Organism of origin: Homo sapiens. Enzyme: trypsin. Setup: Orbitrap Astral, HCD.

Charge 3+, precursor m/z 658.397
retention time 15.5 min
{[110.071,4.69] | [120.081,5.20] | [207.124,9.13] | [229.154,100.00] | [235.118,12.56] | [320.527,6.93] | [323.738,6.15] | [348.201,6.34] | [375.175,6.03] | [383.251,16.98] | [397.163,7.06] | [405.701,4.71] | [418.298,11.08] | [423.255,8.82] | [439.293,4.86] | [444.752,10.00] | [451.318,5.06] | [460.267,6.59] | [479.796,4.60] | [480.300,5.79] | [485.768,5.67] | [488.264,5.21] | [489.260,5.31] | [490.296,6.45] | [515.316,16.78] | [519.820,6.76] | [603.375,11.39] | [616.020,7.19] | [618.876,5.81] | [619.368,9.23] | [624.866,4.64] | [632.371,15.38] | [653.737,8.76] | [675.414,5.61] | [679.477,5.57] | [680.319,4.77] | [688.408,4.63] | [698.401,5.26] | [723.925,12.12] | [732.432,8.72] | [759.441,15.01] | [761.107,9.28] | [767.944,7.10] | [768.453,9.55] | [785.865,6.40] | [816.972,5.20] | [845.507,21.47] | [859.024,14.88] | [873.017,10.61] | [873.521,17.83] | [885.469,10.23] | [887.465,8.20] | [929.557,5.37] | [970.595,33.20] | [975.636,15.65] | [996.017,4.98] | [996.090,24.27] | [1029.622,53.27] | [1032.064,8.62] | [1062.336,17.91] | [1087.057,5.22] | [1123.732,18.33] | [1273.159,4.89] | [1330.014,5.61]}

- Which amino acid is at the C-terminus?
  L/I = leucine or isoleucine.

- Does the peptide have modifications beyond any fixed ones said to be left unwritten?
  Yes, namely a TMTpro tag on the N-terminus.

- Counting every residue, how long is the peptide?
  Residue count: 16.

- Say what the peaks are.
  y2+ = 229.154 | y4+ = 439.293 | b2+ = 490.296 | b3+ = 603.375 | b5+ = 845.507 | b7+ = 1029.622 | b9++ = 632.371 | b11++ = 732.432 | b12++ = 767.944 | b14++ = 873.017 | b11-NH3++ = 723.925 | b12-NH3++ = 759.441 | int PHL = 348.201 | imm H = 110.071 | b14++ isotope = 873.521

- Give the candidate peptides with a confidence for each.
  [TMTpro]-ANLLEIAPHLSAPLPI - 0.99

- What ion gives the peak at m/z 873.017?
  The signal at m/z 873.017 is annotated b14++: the first 14 residues (ANLLEIAPHLSAPL), charge 2+.

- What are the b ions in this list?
  b2, b3, b5, b7, b9, b11, b12 and b14.

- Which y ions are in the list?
  y2 and y4.